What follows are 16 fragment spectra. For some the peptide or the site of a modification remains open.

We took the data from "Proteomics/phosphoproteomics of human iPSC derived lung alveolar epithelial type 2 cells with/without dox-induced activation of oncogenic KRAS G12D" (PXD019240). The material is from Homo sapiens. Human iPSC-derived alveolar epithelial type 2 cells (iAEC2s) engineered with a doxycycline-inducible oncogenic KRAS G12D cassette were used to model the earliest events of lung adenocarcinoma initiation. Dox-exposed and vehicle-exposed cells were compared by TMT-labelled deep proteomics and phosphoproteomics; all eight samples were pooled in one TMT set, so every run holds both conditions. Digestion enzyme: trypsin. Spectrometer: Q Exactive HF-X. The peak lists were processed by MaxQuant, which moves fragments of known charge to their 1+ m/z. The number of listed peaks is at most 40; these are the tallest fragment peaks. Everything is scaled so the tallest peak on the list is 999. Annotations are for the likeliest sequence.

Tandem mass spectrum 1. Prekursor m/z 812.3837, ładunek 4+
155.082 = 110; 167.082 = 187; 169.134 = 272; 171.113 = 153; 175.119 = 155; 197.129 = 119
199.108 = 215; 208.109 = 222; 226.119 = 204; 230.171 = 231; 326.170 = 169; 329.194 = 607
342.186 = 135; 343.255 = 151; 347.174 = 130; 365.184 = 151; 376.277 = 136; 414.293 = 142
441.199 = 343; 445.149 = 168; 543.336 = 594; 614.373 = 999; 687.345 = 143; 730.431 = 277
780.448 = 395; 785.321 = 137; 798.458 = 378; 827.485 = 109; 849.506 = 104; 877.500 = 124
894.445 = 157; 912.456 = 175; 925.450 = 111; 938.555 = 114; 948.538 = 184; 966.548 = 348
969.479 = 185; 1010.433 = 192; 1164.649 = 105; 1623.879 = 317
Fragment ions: y1 = 175.12, y3 = 329.19, y7 = 785.32, y9 = 1010.43, b1 = 343.26, b2 = 414.29, b3 = 543.34, b4 = 614.37, b6 = 798.46, b8 = 966.55, b10 = 1164.65, y7-98 = 687.35, y9-98 = 912.46, y10-98 = 969.48, b6-18 = 780.45, b7-18 = 877.50, b8-18 = 948.54, a8 = 938.56, int GP = 155.08, int PV-28 = 169.13, int LG = 171.11, int PV = 197.13, int PT = 199.11, int PQ = 226.12, int PVE = 326.17, int PVED = 441.20, tag ion = 230.17
Interpretation: [TMT6plex]-LAEAPSPAPTPS[Phospho]PTPVEDLGPQTSTS[Phospho]PGR
Assignment confidence: 0.40
Other possibilities: [TMT6plex]-LAEAPSPAPTPSPT[Phospho]PVEDLGPQTSTS[Phospho]PGR (prob. 0.25); [TMT6plex]-LAEAPSPAPTPS[Phospho]PTPVEDLGPQTS[Phospho]TSPGR (prob. 0.05); [TMT6plex]-LAEAPSPAPTPS[Phospho]PTPVEDLGPQTST[Phospho]SPGR (prob. 0.05)

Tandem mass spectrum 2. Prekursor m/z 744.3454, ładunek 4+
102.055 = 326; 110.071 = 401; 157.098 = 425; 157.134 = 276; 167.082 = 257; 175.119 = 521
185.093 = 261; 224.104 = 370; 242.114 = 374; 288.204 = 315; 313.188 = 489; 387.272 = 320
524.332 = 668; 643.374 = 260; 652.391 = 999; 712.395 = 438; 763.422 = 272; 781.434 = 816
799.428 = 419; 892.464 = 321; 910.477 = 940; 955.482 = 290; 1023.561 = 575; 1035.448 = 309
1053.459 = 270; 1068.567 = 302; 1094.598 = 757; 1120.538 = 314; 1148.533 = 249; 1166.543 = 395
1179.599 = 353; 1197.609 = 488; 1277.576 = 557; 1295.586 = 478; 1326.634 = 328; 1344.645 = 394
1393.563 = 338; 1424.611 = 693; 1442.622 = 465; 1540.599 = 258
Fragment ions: y1 = 175.12, y2 = 288.20, y3 = 387.27, y4 = 524.33, y6 = 652.39, y7 = 781.43, y8 = 910.48, y9 = 1023.56, y10 = 1094.60, b3 = 643.37, b9 = 1393.56, b10 = 1540.60, y7-18 = 763.42, y8-18 = 892.46, b3-18(2+) = 313.19, b4-98 = 712.40, b5-98 = 799.43, b7-98 = 1053.46, b8-98 = 1166.54, b9-98 = 1295.59, b10-98 = 1442.62, int GV = 157.10, int PS-18 = 167.08, int PS = 185.09, int PSG-18 = 224.10, int PSG = 242.11, imm E = 102.06, imm H = 110.07
Interpretation: [TMT6plex]-RQES[Phospho]SSS[Phospho]LEM[Oxidation]PSGVALEEGAHVLR
Assignment confidence: 0.25
Other possibilities: [TMT6plex]-RQESS[Phospho]SS[Phospho]LEM[Oxidation]PSGVALEEGAHVLR (prob. 0.20); [TMT6plex]-RQES[Phospho]SS[Phospho]SLEM[Oxidation]PSGVALEEGAHVLR (prob. 0.20); [TMT6plex]-RQESS[Phospho]S[Phospho]SLEM[Oxidation]PSGVALEEGAHVLR (prob. 0.20)

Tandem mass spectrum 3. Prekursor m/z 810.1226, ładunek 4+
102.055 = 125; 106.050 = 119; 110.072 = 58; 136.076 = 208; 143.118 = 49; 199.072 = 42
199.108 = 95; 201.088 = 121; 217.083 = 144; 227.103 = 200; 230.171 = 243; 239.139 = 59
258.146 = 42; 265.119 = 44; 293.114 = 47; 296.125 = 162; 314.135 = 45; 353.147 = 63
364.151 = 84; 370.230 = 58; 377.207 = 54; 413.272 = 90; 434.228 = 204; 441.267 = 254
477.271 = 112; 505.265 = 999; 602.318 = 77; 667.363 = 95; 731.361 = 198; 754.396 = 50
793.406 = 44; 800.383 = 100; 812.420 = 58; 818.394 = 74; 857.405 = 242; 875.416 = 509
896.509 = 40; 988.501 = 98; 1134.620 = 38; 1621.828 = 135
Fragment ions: y1 = 106.05, b1 = 377.21, b2 = 434.23, b3 = 505.27, b4 = 602.32, b5 = 731.36, b6 = 818.39, b7 = 875.42, b8 = 988.50, y2-18 = 217.08, b2-64 = 370.23, b3-64 = 441.27, b5-64 = 667.36, b6-64 = 754.40, b6-18 = 800.38, b7-18 = 857.41, a3 = 477.27, int PE-28 = 199.11, int AE = 201.09, int PE = 227.10, int SGL = 258.15, int EY-28 = 265.12, int EY = 293.11, int PES-18 = 296.13, int PES = 314.14, int AEY = 364.15, imm E = 102.06, imm H = 110.07, imm Y = 136.08, tag ion = 230.17
Interpretation: [TMT6plex]-M[Oxidation]GAPESGLAEYLFDK[TMT6plex]HTLGDS[Phospho]DNES
Assignment confidence: 0.40
Other possibilities: [TMT6plex]-M[Oxidation]GAPESGLAEYLFDK[TMT6plex]HT[Phospho]LGDSDNES (prob. 0.25); [TMT6plex]-M[Oxidation]GAPESGLAEYLFDK[TMT6plex]HTLGDSDNES[Phospho] (prob. 0.20)

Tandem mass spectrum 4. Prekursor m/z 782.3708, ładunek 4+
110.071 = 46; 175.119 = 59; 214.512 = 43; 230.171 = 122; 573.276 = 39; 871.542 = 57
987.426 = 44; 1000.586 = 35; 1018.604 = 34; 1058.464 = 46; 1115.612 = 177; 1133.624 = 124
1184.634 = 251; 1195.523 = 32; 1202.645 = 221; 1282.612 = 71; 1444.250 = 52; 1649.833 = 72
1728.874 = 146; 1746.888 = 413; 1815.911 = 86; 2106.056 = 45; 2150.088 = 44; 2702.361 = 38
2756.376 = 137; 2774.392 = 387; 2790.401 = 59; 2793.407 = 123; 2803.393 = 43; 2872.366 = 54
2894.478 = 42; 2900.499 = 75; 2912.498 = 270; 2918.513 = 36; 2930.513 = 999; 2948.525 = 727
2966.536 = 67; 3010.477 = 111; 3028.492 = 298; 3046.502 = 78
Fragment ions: y1 = 175.12, y5 = 573.28, y9 = 987.43, y10 = 1058.46, y11 = 1195.52, y13 = 1649.83, y14 = 1746.89, y14-18 = 1728.87, y15-98 = 1815.91, b5-98 = 871.54, b6-98 = 1000.59, b7-98 = 1115.61, b8-98 = 1282.61, imm H = 110.07, tag ion = 230.17
Interpretation: [TMT6plex]-GTK[TMT6plex]GS[Phospho]EDS[Phospho]PPK[TMT6plex]HAGNNESHSSR
Assignment confidence: 0.60
Other possibilities: [TMT6plex]-GT[Phospho]K[TMT6plex]GSEDS[Phospho]PPK[TMT6plex]HAGNNESHSSR (prob. 0.30)

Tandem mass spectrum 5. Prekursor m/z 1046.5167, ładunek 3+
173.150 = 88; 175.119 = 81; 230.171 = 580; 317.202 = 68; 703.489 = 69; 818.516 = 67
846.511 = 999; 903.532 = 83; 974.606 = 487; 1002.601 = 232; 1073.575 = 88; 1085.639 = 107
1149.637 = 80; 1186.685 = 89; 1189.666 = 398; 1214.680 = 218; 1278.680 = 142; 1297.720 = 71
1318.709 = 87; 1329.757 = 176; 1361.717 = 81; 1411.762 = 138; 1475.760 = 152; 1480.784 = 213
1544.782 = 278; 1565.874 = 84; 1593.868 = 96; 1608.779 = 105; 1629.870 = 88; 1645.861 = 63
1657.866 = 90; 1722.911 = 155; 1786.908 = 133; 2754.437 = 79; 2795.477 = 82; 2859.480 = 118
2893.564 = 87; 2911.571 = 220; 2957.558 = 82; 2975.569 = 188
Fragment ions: y9 = 1189.67, y10 = 1318.71, b1 = 317.20, b4 = 846.51, b5 = 903.53, b6 = 1002.60, b7 = 1149.64, b8 = 1278.68, b7-64 = 1085.64, b8-64 = 1214.68, b9-64 = 1361.72, b10-64 = 1475.76, b11-98 = 1608.78, a3 = 703.49, a4 = 818.52, a6 = 974.61, tag ion = 230.17
Interpretation: [TMT6plex]-SGK[TMT6plex]DGVM[Oxidation]EM[Oxidation]NS[Phospho]IEPAK[TMT6plex]ETTTNV
Assignment confidence: 0.90

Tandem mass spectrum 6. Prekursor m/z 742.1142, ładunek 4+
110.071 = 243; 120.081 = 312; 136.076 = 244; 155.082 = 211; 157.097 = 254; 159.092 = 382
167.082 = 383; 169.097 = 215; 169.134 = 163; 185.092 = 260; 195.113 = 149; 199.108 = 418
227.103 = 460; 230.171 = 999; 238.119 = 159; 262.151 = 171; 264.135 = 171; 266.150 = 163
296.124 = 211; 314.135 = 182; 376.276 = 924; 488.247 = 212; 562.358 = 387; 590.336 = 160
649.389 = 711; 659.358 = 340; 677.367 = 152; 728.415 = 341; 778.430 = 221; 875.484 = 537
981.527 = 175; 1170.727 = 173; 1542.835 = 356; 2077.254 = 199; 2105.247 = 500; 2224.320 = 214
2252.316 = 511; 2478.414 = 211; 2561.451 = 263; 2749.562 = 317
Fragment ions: y1 = 376.28, y2 = 562.36, y3 = 649.39, y4 = 778.43, y5 = 875.48, b4 = 590.34, b5 = 677.37, b5-18 = 659.36, int PPA = 266.15, int PES-18 = 296.12, int PES = 314.14, imm W = 159.09, tag ion = 230.17
Interpretation: [TMT6plex]-SSSVSPSSWK[TMT6plex]S[Phospho]PPAS[Phospho]PESWK[TMT6plex]
Assignment confidence: 0.30
Other possibilities: [TMT6plex]-SSSVSPS[Phospho]SWK[TMT6plex]S[Phospho]PPASPESWK[TMT6plex] (prob. 0.15); [TMT6plex]-SSSVSPSS[Phospho]WK[TMT6plex]S[Phospho]PPASPESWK[TMT6plex] (prob. 0.10); [TMT6plex]-SSSVSPS[Phospho]SWK[TMT6plex]SPPAS[Phospho]PESWK[TMT6plex] (prob. 0.10)

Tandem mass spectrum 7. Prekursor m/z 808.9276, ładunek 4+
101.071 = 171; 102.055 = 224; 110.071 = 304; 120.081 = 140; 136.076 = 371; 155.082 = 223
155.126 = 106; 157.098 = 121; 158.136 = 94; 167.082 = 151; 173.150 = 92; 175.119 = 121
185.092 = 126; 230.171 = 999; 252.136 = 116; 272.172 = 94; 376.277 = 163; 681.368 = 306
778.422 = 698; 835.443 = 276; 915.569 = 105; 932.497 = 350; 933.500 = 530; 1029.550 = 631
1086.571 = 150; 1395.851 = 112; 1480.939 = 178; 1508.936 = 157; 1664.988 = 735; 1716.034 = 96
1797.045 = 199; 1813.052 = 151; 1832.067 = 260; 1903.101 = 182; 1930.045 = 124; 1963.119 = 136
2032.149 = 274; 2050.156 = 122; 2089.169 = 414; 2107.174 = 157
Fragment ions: y1 = 175.12, y2 = 272.17, y7 = 681.37, y8 = 778.42, y9 = 835.44, y10 = 932.50, y11 = 1029.55, y12 = 1086.57, b5 = 915.57, b9 = 1395.85, b10 = 1508.94, b12-98 = 1664.99, a10 = 1480.94, int GPP = 252.14, imm E = 102.06, tag ion = 230.17
Interpretation: [TMT6plex]-AK[TMT6plex]AADRLPNLSS[Phospho]PSAEGPPGPPSGPAPR
Assignment confidence: 0.55
Other possibilities: [TMT6plex]-AK[TMT6plex]AADRLPNLS[Phospho]SPSAEGPPGPPSGPAPR (prob. 0.20); [TMT6plex]-AK[TMT6plex]AADRLPNLSSPS[Phospho]AEGPPGPPSGPAPR (prob. 0.10)

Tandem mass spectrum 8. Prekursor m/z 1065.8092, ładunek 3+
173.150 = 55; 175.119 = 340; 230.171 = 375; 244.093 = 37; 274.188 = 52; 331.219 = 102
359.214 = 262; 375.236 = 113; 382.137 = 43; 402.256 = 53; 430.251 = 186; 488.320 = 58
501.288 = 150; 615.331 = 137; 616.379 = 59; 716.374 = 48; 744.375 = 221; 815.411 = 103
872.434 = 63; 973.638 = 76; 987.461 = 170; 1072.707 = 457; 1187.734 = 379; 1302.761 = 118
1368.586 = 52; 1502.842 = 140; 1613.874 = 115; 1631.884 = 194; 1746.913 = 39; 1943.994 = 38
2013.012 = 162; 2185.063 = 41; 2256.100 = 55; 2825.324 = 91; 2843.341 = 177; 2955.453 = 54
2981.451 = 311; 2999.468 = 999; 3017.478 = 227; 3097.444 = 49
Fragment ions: y1 = 175.12, y2 = 274.19, y3 = 375.24, y4 = 488.32, y5 = 616.38, y6 = 973.64, y7 = 1072.71, y8 = 1187.73, y9 = 1302.76, y11 = 1502.84, y12 = 1631.88, y13 = 1746.91, b1 = 359.21, b2 = 430.25, b3 = 501.29, b4 = 615.33, b5 = 744.38, b6 = 815.41, b7 = 872.43, b8 = 987.46, y12-18 = 1613.87, y15-98 = 1943.99, a1 = 331.22, a2 = 402.26, int NE = 244.09, tag ion = 230.17
Interpretation: [TMT6plex]-EAANEAGDS[Phospho]S[Phospho]QDEAEDDVK[TMT6plex]QITVR
Assignment confidence: 0.99

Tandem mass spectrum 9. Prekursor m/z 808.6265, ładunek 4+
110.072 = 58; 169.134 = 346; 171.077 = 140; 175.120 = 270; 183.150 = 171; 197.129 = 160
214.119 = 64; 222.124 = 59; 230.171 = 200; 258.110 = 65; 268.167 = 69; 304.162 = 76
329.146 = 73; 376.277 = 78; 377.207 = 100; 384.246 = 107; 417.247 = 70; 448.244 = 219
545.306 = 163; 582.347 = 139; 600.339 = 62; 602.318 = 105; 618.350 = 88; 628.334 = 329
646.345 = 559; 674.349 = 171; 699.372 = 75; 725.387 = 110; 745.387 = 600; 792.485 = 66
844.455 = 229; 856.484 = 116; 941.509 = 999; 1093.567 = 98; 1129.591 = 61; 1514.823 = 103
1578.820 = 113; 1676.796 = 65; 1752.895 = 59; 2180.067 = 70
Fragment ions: y1 = 175.12, y2 = 304.16, y3 = 417.25, y5 = 674.35, y6 = 745.39, y7 = 844.46, y8 = 941.51, y10 = 1129.59, b1 = 377.21, b2 = 448.24, b4 = 646.35, b6 = 856.48, b13 = 1676.80, b2-64 = 384.25, b4-64 = 582.35, b4-18 = 628.33, b5-18 = 725.39, b6-64 = 792.49, b13-98 = 1578.82, a4 = 618.35, int PV-28 = 169.13, int PV = 197.13, int EQ = 258.11, int PVA = 268.17, int AEQ = 329.15, tag ion = 230.17
Interpretation: [TMT6plex]-M[Oxidation]APTPIPTRS[Phospho]PSDSS[Phospho]TASTPVAEQIER
Assignment confidence: 0.25
Other possibilities: [TMT6plex]-M[Oxidation]APTPIPTRS[Phospho]PSDS[Phospho]STASTPVAEQIER (prob. 0.20); [TMT6plex]-M[Oxidation]APTPIPTRS[Phospho]PSDSST[Phospho]ASTPVAEQIER (prob. 0.15)

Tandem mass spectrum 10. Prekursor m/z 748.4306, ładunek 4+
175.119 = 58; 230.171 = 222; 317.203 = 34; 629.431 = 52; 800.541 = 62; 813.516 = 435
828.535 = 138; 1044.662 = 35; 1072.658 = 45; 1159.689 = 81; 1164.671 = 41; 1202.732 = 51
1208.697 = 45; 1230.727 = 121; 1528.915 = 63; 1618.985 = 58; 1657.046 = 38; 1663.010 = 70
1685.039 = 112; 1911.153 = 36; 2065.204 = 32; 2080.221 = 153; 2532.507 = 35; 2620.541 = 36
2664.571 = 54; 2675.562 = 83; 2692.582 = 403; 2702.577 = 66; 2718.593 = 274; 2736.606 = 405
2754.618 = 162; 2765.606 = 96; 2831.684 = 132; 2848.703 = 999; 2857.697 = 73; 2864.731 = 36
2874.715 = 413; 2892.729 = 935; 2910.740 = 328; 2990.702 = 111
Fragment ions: y1 = 175.12, y3 = 629.43, y5 = 813.52, b1 = 317.20, b4 = 828.54, b6 = 1072.66, b7 = 1159.69, b8 = 1230.73, b10 = 1685.04, y9-98 = 1208.70, y11-98 = 1663.01, y15-98 = 2065.20, b14-98 = 2080.22, b18-98 = 2718.59, a4 = 800.54, a6 = 1044.66, a8 = 1202.73, a10 = 1657.05, precursor = 2990.70, tag ion = 230.17
Interpretation: [TMT6plex]-SGPK[TMT6plex]PFSAPK[TMT6plex]PQTS[Phospho]PSPK[TMT6plex]R
Assignment confidence: 0.90
Other possibilities: [TMT6plex]-SGPK[TMT6plex]PFSAPK[TMT6plex]PQT[Phospho]SPSPK[TMT6plex]R (prob. 0.05)

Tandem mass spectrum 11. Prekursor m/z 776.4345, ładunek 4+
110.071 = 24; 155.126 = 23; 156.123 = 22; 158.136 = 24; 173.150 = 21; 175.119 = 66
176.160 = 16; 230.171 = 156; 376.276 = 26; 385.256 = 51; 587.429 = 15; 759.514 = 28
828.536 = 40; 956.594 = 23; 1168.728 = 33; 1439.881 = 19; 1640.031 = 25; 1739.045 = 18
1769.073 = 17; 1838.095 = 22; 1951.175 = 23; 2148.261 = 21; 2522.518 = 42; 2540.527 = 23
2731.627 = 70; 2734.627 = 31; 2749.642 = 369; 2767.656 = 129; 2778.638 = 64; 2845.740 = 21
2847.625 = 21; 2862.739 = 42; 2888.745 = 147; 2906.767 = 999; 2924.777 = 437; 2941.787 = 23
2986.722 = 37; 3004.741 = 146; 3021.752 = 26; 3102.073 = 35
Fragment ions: y1 = 175.12, y3 = 385.26, y8 = 1168.73, y10 = 1640.03, y11 = 1769.07, b1 = 587.43, b3 = 759.51, y12-98 = 1838.10, y13-98 = 1951.18, b4-98 = 828.54, b5-98 = 956.59, tag ion = 230.17
Interpretation: [TMT6plex]-K[TMT6plex]TAS[Phospho]QLS[Phospho]ENK[TMT6plex]PVK[TMT6plex]TEPLR
Assignment confidence: 0.85

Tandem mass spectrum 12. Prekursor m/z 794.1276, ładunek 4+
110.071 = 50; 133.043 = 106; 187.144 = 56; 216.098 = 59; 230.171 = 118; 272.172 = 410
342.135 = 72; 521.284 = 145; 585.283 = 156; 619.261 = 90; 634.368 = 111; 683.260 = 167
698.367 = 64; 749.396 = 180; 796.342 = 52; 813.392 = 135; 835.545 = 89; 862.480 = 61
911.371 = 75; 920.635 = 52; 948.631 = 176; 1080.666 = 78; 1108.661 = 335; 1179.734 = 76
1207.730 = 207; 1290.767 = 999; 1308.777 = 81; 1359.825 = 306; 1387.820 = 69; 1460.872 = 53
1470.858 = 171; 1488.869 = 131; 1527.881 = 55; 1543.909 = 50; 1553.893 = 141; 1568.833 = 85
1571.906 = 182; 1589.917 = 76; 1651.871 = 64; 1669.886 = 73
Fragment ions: y2 = 272.17, y5 = 683.26, y5(2+) = 342.14, y6 = 796.34, y7 = 911.37, b3 = 835.55, b4 = 948.63, b5 = 1108.66, b6 = 1207.73, b7 = 1308.78, y5-98 = 585.28, y5-64 = 619.26, y6-98 = 698.37, y7-98 = 813.39, b7-18 = 1290.77, b8-18 = 1387.82, b9-98 = 1488.87, b9-18 = 1568.83, b10-98 = 1589.92, b10-18 = 1669.89, a4 = 920.64, a5 = 1080.67, a6 = 1179.73, int NT = 216.10, imm C(cam) = 133.04, tag ion = 230.17
Interpretation: [TMT6plex]-TK[TMT6plex]FIC[Carbamidomethyl]VTPT[Phospho]TC[Carbamidomethyl]SNTIDLPM[Oxidation]S[Phospho]PR
Assignment confidence: 0.30
Other possibilities: [TMT6plex]-TK[TMT6plex]FIC[Carbamidomethyl]VTPTTC[Carbamidomethyl]S[Phospho]NTIDLPM[Oxidation]S[Phospho]PR (prob. 0.25); [TMT6plex]-TK[TMT6plex]FIC[Carbamidomethyl]VTPTT[Phospho]C[Carbamidomethyl]SNTIDLPM[Oxidation]S[Phospho]PR (prob. 0.15); [TMT6plex]-TK[TMT6plex]FIC[Carbamidomethyl]VT[Phospho]PTTC[Carbamidomethyl]SNTIDLPM[Oxidation]S[Phospho]PR (prob. 0.15)

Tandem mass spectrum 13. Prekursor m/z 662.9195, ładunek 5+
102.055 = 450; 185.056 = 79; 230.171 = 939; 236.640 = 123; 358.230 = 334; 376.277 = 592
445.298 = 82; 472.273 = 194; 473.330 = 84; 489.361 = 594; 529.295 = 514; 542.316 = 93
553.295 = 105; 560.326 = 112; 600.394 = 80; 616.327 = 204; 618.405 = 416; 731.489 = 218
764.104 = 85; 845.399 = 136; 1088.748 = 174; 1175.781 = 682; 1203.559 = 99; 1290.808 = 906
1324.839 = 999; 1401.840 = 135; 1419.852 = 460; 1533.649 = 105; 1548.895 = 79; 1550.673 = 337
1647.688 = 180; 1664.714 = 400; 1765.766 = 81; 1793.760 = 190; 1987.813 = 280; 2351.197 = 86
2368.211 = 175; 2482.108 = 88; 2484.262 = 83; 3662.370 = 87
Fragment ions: y1 = 376.28, y2 = 489.36, y3 = 618.41, y4 = 731.49, y5 = 1088.75, y6 = 1175.78, y7 = 1290.81, y8 = 1419.85, y9 = 1548.90, b1 = 358.23, b2 = 472.27, b3 = 529.30, b4 = 616.33, b6 = 845.40, b9 = 1203.56, y3-18 = 600.39, y8-18 = 1401.84, y16-98 = 2368.21, b12-98 = 1550.67, b13-98 = 1664.71, b14-98 = 1793.76, b18-98 = 2482.11, int SK[TMT6plex] = 445.30, int DSK[TMT6plex]-18 = 542.32, int DSK[TMT6plex] = 560.33, imm E = 102.06, tag ion = 230.17
Interpretation: [TMT6plex]-QNGSNDSDRYS[Phospho]DNEEDSK[TMT6plex]IELK[TMT6plex]
Assignment confidence: 0.90
Other possibilities: [TMT6plex]-QNGSNDS[Phospho]DRYSDNEEDSK[TMT6plex]IELK[TMT6plex] (prob. 0.10)

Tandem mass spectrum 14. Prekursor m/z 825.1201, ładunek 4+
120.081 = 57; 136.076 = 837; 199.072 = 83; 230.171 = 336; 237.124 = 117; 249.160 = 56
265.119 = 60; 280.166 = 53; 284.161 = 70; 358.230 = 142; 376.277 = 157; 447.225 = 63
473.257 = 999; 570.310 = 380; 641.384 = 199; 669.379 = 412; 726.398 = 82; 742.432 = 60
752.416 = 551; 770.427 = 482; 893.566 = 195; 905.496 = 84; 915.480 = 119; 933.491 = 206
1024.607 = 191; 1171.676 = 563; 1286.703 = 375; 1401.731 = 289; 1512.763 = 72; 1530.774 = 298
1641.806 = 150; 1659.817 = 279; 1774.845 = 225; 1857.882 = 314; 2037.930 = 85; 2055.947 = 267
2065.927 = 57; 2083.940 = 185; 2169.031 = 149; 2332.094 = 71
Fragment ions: y1 = 376.28, y3 = 893.57, y4 = 1024.61, y5 = 1171.68, y6 = 1286.70, y7 = 1401.73, y8 = 1530.77, y9 = 1659.82, y10 = 1774.85, b1 = 358.23, b2 = 473.26, b3 = 570.31, b4 = 669.38, b5 = 770.43, b6 = 933.49, y8-18 = 1512.76, y9-18 = 1641.81, y11-98 = 1857.88, b5-18 = 752.42, b6-18 = 915.48, a4 = 641.38, a5 = 742.43, a6 = 905.50, int TY-28 = 237.12, int TY = 265.12, imm F = 120.08, imm Y = 136.08, tag ion = 230.17
Interpretation: [TMT6plex]-QDPVTYIS[Phospho]ET[Phospho]DEEDDFMC[Carbamidomethyl]K[TMT6plex]K[TMT6plex]
Assignment confidence: 0.99

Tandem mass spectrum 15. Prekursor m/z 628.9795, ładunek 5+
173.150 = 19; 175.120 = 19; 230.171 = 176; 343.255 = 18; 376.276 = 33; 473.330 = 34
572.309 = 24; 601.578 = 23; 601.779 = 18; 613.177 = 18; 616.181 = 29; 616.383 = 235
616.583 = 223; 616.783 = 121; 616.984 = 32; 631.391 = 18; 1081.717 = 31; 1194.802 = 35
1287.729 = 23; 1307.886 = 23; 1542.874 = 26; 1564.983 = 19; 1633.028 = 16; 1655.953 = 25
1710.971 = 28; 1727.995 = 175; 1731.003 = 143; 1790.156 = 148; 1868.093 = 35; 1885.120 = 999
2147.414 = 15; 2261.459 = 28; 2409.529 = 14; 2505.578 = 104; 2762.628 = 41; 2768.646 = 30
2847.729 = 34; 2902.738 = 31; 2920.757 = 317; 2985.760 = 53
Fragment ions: y1 = 376.28, y2 = 473.33, y10 = 1790.16, y11 = 2147.41, y12 = 2261.46, y14 = 2505.58, b3-64 = 572.31, b7-64 = 1287.73, precursor-64(5+) = 616.18, tag ion = 230.17
Interpretation: [TMT6plex]-M[Oxidation]MQPFNK[TMT6plex]PSGTFIK[TMT6plex]K[TMT6plex]PK[TMT6plex]
Assignment confidence: 0.60
Other possibilities: [TMT6plex]-MM[Oxidation]QPFNK[TMT6plex]PSGTFIK[TMT6plex]K[TMT6plex]PK[TMT6plex] (prob. 0.30)

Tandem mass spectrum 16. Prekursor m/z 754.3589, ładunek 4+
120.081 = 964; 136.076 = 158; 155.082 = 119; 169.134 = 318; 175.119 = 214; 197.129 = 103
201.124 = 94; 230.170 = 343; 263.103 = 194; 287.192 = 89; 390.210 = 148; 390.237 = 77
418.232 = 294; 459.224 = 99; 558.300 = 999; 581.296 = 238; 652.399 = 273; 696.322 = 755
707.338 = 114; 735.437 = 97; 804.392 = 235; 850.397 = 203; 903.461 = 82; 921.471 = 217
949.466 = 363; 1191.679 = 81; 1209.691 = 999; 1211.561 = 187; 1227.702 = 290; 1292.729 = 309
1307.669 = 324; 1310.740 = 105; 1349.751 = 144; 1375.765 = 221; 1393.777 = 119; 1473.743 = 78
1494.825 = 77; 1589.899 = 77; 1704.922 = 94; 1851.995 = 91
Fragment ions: y1 = 175.12, y4 = 390.21, y6 = 558.30, y11 = 1307.67, b1 = 287.19, b2 = 418.23, b3 = 581.30, b4 = 696.32, b6 = 850.40, b7 = 949.47, b9 = 1211.56, y11-98 = 1209.69, y12-98 = 1310.74, a2 = 390.24, a7 = 921.47, int GP = 155.08, int PV-28 = 169.13, int PV = 197.13, int FD = 263.10, int PVFD = 459.22, imm F = 120.08, imm Y = 136.08, tag ion = 230.17
Interpretation: [TMT6plex]-GMYDGPVFDLT[Phospho]TTPK[TMT6plex]GGT[Phospho]PAGSAR
Assignment confidence: 0.50
Other possibilities: [TMT6plex]-GMYDGPVFDLTT[Phospho]TPK[TMT6plex]GGT[Phospho]PAGSAR (prob. 0.25); [TMT6plex]-GMYDGPVFDLTTT[Phospho]PK[TMT6plex]GGT[Phospho]PAGSAR (prob. 0.10)